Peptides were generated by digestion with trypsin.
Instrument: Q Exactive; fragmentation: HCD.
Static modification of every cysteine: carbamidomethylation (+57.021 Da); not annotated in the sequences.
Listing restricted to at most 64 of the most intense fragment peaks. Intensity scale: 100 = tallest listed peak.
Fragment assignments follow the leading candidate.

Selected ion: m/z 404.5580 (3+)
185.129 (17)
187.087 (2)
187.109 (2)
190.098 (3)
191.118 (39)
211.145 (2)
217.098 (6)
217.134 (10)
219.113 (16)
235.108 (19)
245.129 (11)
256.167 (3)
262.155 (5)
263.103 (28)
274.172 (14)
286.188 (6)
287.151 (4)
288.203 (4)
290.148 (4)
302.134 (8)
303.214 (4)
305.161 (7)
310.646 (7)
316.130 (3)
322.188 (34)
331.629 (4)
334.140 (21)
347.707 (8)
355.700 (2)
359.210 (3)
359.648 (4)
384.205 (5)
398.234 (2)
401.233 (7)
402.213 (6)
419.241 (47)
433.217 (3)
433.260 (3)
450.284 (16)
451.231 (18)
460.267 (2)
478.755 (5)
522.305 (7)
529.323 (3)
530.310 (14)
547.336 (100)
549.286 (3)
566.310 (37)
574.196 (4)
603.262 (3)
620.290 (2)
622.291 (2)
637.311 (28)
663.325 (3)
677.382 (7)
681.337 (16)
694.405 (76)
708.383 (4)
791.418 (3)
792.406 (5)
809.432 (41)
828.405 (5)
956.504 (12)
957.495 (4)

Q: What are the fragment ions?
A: y2 +RK at 303.214, y3 +F at 450.284, y4 +P at 547.336, y4 2+ at 274.172, y5 +F at 694.405, y5 2+ at 347.707, y6 +D at 809.432, y7 +F at 956.504, y7 2+ at 478.755, b2 +LA at 185.129, b3 +A at 256.167, y2-NH3 at 286.188, y3-NH3 at 433.260, y3-NH3 2+ at 217.134, y4-H2O at 529.323, y4-NH3 at 530.310, y5-NH3 at 677.382, y6-H2O at 791.418, y6-NH3 at 792.406, int. AF-CO at 191.118, int. AF at 219.113, int. FD-CO at 235.108, int. FP at 245.129, int. FD at 263.103, int. AAF at 290.148, int. AFD at 334.140, int. PFR at 401.233

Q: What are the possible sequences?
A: LAAFDFPFRK (confidence 0.99)

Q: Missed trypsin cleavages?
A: Missed cleavages: 1; C-terminal to R9.

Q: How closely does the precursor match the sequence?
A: From the calculated m/z, 404.5572, an error of +1.9 ppm follows.